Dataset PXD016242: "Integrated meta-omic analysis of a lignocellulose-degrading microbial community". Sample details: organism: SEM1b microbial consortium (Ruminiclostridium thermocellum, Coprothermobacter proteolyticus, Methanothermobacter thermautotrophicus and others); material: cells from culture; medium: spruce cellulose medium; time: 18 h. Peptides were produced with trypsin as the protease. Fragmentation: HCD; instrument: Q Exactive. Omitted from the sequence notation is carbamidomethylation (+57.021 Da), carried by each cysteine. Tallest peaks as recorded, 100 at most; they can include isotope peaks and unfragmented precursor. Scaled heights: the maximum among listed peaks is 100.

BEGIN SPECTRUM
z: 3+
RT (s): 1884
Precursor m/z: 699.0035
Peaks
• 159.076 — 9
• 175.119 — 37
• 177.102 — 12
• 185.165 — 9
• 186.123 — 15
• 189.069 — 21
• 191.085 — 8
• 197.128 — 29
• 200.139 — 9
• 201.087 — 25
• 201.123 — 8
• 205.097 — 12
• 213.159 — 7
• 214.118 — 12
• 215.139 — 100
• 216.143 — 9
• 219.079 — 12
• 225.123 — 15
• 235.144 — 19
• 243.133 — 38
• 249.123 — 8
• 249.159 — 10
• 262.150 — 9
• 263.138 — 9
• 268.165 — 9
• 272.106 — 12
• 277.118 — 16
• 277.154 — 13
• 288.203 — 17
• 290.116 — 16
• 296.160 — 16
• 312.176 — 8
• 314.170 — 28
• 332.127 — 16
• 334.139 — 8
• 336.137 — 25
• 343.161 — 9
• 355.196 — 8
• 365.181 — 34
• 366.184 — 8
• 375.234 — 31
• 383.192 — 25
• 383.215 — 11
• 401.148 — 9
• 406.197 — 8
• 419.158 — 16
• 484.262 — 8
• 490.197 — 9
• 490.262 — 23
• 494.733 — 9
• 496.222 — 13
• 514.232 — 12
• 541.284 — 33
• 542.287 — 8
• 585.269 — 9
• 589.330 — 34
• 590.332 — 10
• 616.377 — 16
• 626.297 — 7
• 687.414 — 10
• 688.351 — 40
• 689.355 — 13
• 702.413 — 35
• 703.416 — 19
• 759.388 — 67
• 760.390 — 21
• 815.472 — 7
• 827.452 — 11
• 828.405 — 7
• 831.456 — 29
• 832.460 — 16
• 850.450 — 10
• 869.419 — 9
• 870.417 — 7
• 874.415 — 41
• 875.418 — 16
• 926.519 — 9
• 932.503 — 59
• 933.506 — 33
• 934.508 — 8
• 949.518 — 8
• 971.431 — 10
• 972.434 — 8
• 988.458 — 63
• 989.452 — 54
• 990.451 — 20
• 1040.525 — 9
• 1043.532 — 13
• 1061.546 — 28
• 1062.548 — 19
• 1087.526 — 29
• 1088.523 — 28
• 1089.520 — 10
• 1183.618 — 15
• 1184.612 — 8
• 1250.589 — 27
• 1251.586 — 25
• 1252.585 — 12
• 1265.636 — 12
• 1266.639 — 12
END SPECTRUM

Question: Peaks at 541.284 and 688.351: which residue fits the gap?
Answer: Peak-to-peak difference 147.067; matches phenylalanine (F), residue mass 147.068.

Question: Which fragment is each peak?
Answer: y1 +R = 175.119 | y2 +H = 312.176 | y3 +A = 383.215 | y4 +T = 484.262 | y5 +G = 541.284 | y6 +F = 688.351 | y7 +A = 759.388 | y8 +D = 874.415 | y9 +N = 988.458 | y9 2+ = 494.733 | y10 +V = 1087.526 | y11 +Y = 1250.589 | b2 +EL = 243.133 | b3 +A = 314.170 | y9-NH3 = 971.431 | b2-H2O = 225.123 | b3-H2O = 296.160 | b4-H2O = 383.192 | b5-H2O = 514.232 | b6-H2O = 585.269 | a2 = 215.139 | internal AS = 159.076 | internal FG-CO = 177.102 | internal VN-CO = 186.123 | internal SM-CO = 191.085 | internal AE = 201.087 | internal FG = 205.097 | internal VN = 214.118 | internal SM = 219.079 | internal YV-CO = 235.144 | internal IY-CO = 249.159 | internal YV = 263.138 | internal ASM-H2O = 272.106 | internal IY = 277.154 | internal ASM = 290.116 | internal MAE = 332.127 | internal DAF = 334.139 | internal EIY = 406.197 | internal SMAE = 419.158 | internal IYVN = 490.262 | a2 M+1 = 216.143 | y5 M+1 = 542.287 | y6 M+1 = 689.355 | y7 M+1 = 760.390 | y8 M+1 = 875.418 | y9-NH3 M+1 = 972.434 | y10 M+1 = 1088.523 | y10 M+2 = 1089.520 | y11 M+1 = 1251.586 | y11 M+2 = 1252.585

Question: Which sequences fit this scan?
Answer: ELASMAEIYVNDAFGTAHR
Posterior probability: 0.99

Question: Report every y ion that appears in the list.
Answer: y1, y2, y3, y4, y5, y6, y7, y8, y9, y10 and y11.